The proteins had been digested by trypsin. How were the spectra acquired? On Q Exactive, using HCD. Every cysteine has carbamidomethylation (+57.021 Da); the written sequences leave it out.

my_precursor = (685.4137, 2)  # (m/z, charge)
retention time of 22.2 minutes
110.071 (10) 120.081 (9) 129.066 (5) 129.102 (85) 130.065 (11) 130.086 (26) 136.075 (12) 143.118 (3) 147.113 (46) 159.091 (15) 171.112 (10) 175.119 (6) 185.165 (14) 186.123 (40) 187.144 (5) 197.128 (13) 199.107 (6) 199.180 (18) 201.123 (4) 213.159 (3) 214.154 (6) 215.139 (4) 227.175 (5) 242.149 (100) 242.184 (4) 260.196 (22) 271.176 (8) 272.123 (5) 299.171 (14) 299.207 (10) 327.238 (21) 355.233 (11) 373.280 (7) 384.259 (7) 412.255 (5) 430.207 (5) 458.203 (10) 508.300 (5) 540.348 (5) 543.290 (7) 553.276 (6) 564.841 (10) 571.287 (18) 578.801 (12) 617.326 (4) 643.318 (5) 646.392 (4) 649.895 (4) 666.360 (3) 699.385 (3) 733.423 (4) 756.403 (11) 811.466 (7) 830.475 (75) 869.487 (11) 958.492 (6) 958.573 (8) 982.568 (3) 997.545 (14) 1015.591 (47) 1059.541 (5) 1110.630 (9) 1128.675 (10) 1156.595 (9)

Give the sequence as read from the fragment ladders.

The uncharged mass of the precursor at m/z 685.4137 (2+) is 1368.813 Da.

y ladder, read from the C-terminal end, beginning with water plus a proton (19.018):
y1 147.113: +128.095 = K
y2 260.196: +113.083 = L/I
y3 373.280: +113.084 = L/I
y5 646.392: +273.112 = maybe C(+57.02) + L/I, or S + W; order not shown
y6 733.423: +87.031 = S
y7 830.475: +97.052 = P
y8 958.573: +128.098 = K
y9 1015.591: +57.018 = G
y10 1128.675: +113.084 = L/I
From the last y ion to the whole peptide (MH+): 241.15 = maybe L/I + Q; order not shown

The b series is read from the N-terminus and starts from a proton (1.007):
b? 129.066: +128.059 = maybe Q, or A + G; order not shown
b? 242.149: +113.083 = L/I
b? 355.233: +113.084 = L/I
b? 412.255: +57.022 = G
b? 540.348: +128.093 = K
b? 811.466: +271.118 = maybe D + R; order not shown
b? 997.545: +186.079 = W
b? 1110.630: +113.085 = L/I
Between the last b ion and the whole peptide (MH+ - H2O): 241.18 = maybe K + L/I; order not shown

Across the two ladders, b 811.466 to the complement of y 646.392: 87.03 = S

Reading, N- to C-terminus: {128.059}LLGKPSSWLLK (unresolved stretches are given as masses). Each L may be isoleucine.

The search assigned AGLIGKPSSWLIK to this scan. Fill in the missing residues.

128.059: AG, 128.059 by calculation
The peptide's calculated mass is 1368.813 Da.

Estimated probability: 99%
Peaks accounted for: y1+ +K = 147.11 | y2+ +I = 260.20 | y3+ +L = 373.28 | y5+ +SW = 646.39 | y6+ +S = 733.42 | y7+ +P = 830.48 | y8+ +K = 958.57 | y9+ +G = 1015.59 | y9++ = 508.30 | y10+ +I = 1128.68 | y10++ = 564.84 | y12++ +GL = 649.90 | b2+ +AG = 129.07 | b3+ +L = 242.15 | b4+ +I = 355.23 | b5+ +G = 412.26 | b6+ +K = 540.35 | b9+ +PSS = 811.47 | b10+ +W = 997.55 | b11+ +L = 1110.63 | y1-H2O+ = 129.10 | y1-NH3+ = 130.09 | y2-H2O+ = 242.18 | a3+ = 214.15 | a4+ = 327.24 | a5+ = 384.26 | int GL-CO = 143.12 | int GL = 171.11 | int GK = 186.12 | int LI-CO = 199.18 | int LI = 227.18 | int PSS = 272.12 | int IGK = 299.21 | int PSSW = 458.20 | int PSSWL = 571.29 | W immonium = 159.09